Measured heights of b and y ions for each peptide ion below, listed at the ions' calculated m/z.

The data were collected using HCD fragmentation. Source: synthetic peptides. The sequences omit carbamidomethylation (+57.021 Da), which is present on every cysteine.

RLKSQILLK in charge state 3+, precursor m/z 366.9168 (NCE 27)
147.113:100 [y1];
243.163:14 [b4(2+)];
260.197:46 [y2];
270.192:26 [b2];
363.735:61 [b6(2+)];
373.281:38 [y3];
398.287:44 [b3];
420.277:65 [b7(2+)];
476.819:13 [b8(2+)];
486.365:33 [y4];
613.378:26 [b5];
701.456:11 [y6];
726.462:45 [b6];
839.546:41 [b7]

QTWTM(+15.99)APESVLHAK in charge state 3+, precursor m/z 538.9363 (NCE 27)
147.113:4 [y1];
218.150:9 [y2];
230.114:7 [b2];
284.184:2 [y5(2+)];
327.700:7 [y6(2+)];
355.209:15 [y3];
416.193:1 [b3];
440.748:100 [y8(2+)];
468.293:23 [y4];
476.267:24 [y9(2+)];
517.241:5 [b4];
549.784:14 [y10(2+)];
567.361:12 [y5];
600.308:28 [y11(2+)];
654.393:46 [y6];
664.276:10 [b5];
693.348:14 [y12(2+)];
734.848:1 [b13(2+)];
735.313:11 [b6];
743.872:5 [y13(2+)];
783.436:25 [y7];
880.489:82 [y8];
951.526:15 [y9];
1098.561:2 [y10]

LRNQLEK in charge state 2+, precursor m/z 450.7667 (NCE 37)
147.113:66 [y1];
256.651:9 [b4(2+)];
270.192:5 [b2];
384.235:18 [b3];
512.294:100 [b4];
625.378:32 [b5];
754.421:30 [b6]

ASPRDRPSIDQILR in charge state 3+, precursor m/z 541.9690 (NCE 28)
159.076:14 [b2];
175.119:38 [y1];
288.203:3 [y2];
342.183:28 [b6(2+)];
401.287:3 [y3];
412.230:2 [b4];
434.225:2 [b8(2+)];
471.274:7 [y8(2+)];
527.257:12 [b5];
529.346:45 [y4];
548.281:100 [b10(2+)];
549.325:21 [y9(2+)];
606.838:5 [y10(2+)];
612.310:15 [b11(2+)];
644.373:12 [y5];
668.852:27 [b12(2+)];
725.394:61 [b13(2+)];
757.457:2 [y6];
941.541:10 [y8]

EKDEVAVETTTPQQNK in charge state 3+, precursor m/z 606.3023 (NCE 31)
147.113:3 [y1];
258.145:2 [b2];
261.156:7 [y2];
307.666:27 [y5(2+)];
358.190:7 [y6(2+)];
373.172:1 [b3];
386.198:2 [b7(2+)];
389.214:6 [y3];
450.719:3 [b8(2+)];
459.238:1 [y8(2+)];
501.243:3 [b9(2+)];
502.214:3 [b4];
517.273:5 [y4];
601.283:6 [b5];
602.291:1 [b11(2+)];
614.326:100 [y5];
672.320:20 [b6];
715.373:31 [y6];
771.388:17 [b7];
780.381:1 [y14(2+)];
816.421:19 [y7];
900.431:12 [b8];
917.469:20 [y8];
1001.479:3 [b9];
1046.511:10 [y9];
1102.526:1 [b10]

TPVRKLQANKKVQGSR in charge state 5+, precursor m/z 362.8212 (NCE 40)
175.119:66 [y1];
262.151:12 [y2];
319.172:64 [y3];
401.748:7 [y7(2+)];
447.231:77 [y4];
454.277:6 [b4];
546.299:100 [y5];
674.394:42 [y6];
802.489:9 [y7]

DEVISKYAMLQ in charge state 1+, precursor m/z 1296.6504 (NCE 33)
147.076:4 [y1];
245.077:54 [b2];
260.160:4 [y2];
344.145:100 [b3];
391.201:4 [y3];
457.229:29 [b4];
462.238:1 [y4];
544.261:16 [b5];
625.301:1 [y5];
672.356:5 [b6];
753.396:9 [y6];
835.420:29 [b7];
840.428:10 [y7];
906.457:25 [b8];
953.512:2 [y8];
1037.497:7 [b9];
1150.581:5 [b10]

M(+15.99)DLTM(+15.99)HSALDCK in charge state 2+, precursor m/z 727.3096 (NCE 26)
147.113:10 [y1];
263.070:21 [b2];
307.143:100 [y2];
376.154:15 [b3];
422.170:23 [y3];
535.254:6 [y4];
596.278:36 [y10(2+)];
606.292:5 [y5];
693.324:17 [y6];
830.383:18 [y7];
977.418:8 [y8];
1032.449:9 [b9];
1078.466:20 [y9];
1147.476:52 [b10]